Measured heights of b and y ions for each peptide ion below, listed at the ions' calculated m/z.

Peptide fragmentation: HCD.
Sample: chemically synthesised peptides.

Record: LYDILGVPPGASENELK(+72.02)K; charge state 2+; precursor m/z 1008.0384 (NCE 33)
147.113:0.03 = y1
277.155:0.04 = b2
347.229:0.05 = y2
392.182:0.23 = b3
460.313:0.02 = y3
505.266:0.04 = b4
572.796:0.03 = y10^2
589.356:0.01 = y4
618.350:0.01 = b5
621.322:0.08 = y11^2
675.371:0.03 = b6
699.367:0.01 = y13^2
703.398:0.03 = y5
774.440:0.02 = b7
832.441:0.01 = y6
919.473:0.03 = y7
990.510:0.02 = y8
1047.532:0.09 = y9
1144.584:0.12 = y10
1241.637:1.00 = y11
1340.706:0.02 = y12
1397.727:0.05 = y13
1510.811:0.02 = y14

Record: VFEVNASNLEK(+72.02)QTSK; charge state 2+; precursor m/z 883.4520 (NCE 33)
147.113:0.15 = y1
234.145:0.13 = y2
247.144:1.00 = b2
335.193:0.21 = y3
376.187:0.83 = b3
463.251:0.25 = y4
475.255:0.07 = b4
589.298:0.04 = b5
589.307:0.04 = y10^2
660.335:0.06 = b6
663.367:0.43 = y5
792.410:0.37 = y6
905.494:0.23 = y7
1019.537:0.31 = y8
1106.569:0.70 = y9
1177.606:0.46 = y10
1291.649:0.90 = y11
1303.653:0.03 = b11
1390.717:0.29 = y12
1519.760:0.15 = y13

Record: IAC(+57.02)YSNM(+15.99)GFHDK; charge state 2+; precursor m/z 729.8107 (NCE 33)
147.113:0.13 = y1
185.128:0.37 = b2
262.140:0.31 = y2
399.199:0.48 = y3
546.267:0.08 = y4
557.735:0.13 = y9^2
603.289:0.30 = y5
750.324:0.17 = y6
864.367:0.30 = y7
951.399:1.00 = y8
1114.462:0.81 = y9

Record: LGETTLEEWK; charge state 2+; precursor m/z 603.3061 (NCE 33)
147.113:1.00 = y1
171.113:0.61 = b2
300.155:0.25 = b3
333.192:0.54 = y2
462.235:0.26 = y3
591.277:0.43 = y4
704.361:0.36 = y5
805.409:0.52 = y6
906.457:0.69 = y7
1035.499:0.25 = y8
1092.521:0.99 = y9

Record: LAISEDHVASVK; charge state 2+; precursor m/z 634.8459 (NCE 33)
147.113:0.19 = y1
185.128:0.48 = b2
246.181:0.07 = y2
298.213:0.05 = b3
320.692:0.01 = y6^2
333.213:0.09 = y3
378.206:0.03 = y7^2
385.245:0.02 = b4
404.250:0.16 = y4
442.727:0.03 = y8^2
486.243:0.38 = y9^2
503.319:0.10 = y5
542.785:0.30 = y10^2
578.304:0.16 = y11^2
629.314:0.01 = b6
640.378:0.20 = y6
755.405:0.20 = y7
766.373:0.05 = b7
865.441:0.05 = b8
884.447:0.20 = y8
936.479:0.05 = b9
971.479:1.00 = y9
1023.511:0.03 = b10
1084.563:0.36 = y10
1122.579:0.01 = b11
1155.600:0.10 = y11

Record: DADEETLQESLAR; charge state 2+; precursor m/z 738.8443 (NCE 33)
175.119:0.87 = y1
187.071:0.46 = b2
246.156:0.14 = y2
302.098:0.40 = b3
359.240:0.09 = y3
431.141:0.16 = b4
446.272:0.36 = y4
575.315:0.60 = y5
703.373:0.97 = y6
816.457:0.82 = y7
917.505:1.00 = y8
1046.548:0.73 = y9
1175.590:0.27 = y10
1290.617:0.12 = y11

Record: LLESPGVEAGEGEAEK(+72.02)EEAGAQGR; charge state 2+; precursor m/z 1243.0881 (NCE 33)
175.119:0.34 = y1
227.175:0.49 = b2
232.140:0.43 = y2
360.199:0.22 = y3
488.258:0.48 = y5
559.295:0.50 = y6
688.337:0.26 = y7
817.380:0.33 = y8
1017.496:0.35 = y9
1021.967:0.51 = y20^2
1146.539:0.36 = y10
1217.576:0.37 = y11
1403.640:0.72 = y13
1589.704:1.00 = y15
1660.741:0.56 = y16
1789.783:0.37 = y17

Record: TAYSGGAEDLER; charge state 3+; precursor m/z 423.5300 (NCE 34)
173.092:0.20 = b2
175.119:1.00 = y1
304.162:0.32 = y2
417.246:0.58 = y3
532.273:0.54 = y4
661.315:0.12 = y5

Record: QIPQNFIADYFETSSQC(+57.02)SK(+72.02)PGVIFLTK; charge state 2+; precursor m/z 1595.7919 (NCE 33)
147.113:0.03 = y1
242.150:0.06 = b2
248.160:0.14 = y2
361.245:0.09 = y3
508.313:0.26 = y4
621.397:0.16 = y5
720.465:0.04 = y6
728.373:0.04 = b6
777.487:0.03 = y7
874.540:1.00 = y8
1074.656:0.05 = y9
1161.688:0.08 = y10

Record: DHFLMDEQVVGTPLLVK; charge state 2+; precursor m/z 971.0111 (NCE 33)
147.113:0.16 = y1
246.181:0.13 = y2
253.093:1.00 = b2
359.265:0.11 = y3
400.162:0.97 = b3
508.711:0.02 = b8^2
513.246:0.33 = b4
558.245:0.04 = b9^2
569.402:0.43 = y5
607.779:0.03 = b10^2
636.290:0.01 = b11^2
644.286:0.12 = b5
670.450:0.04 = y6
727.471:0.21 = y7
759.313:0.12 = b6
791.882:0.02 = b14^2
826.540:0.14 = y8
888.356:0.12 = b7
913.498:0.06 = y16^2
925.608:0.08 = y9
1016.414:0.20 = b8
1053.667:0.05 = y10
1115.483:0.17 = b9
1182.709:0.07 = y11
1214.551:0.10 = b10
1271.573:0.04 = b11
1297.736:0.14 = y12
1372.620:0.08 = b12
1428.777:0.12 = y13
1469.673:0.11 = b13
1541.861:0.11 = y14
1688.929:0.05 = y15

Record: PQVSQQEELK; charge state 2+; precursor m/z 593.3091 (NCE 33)
147.113:0.74 = y1
226.119:1.00 = b2
260.197:0.10 = y2
325.187:0.11 = b3
389.239:0.03 = y3
412.219:0.06 = b4
518.282:0.04 = y4
540.278:0.03 = b5
646.341:0.07 = y5
668.336:0.05 = b6
774.399:0.04 = y6
861.431:0.33 = y7
926.421:0.14 = b8
960.500:0.44 = y8
1088.558:0.11 = y9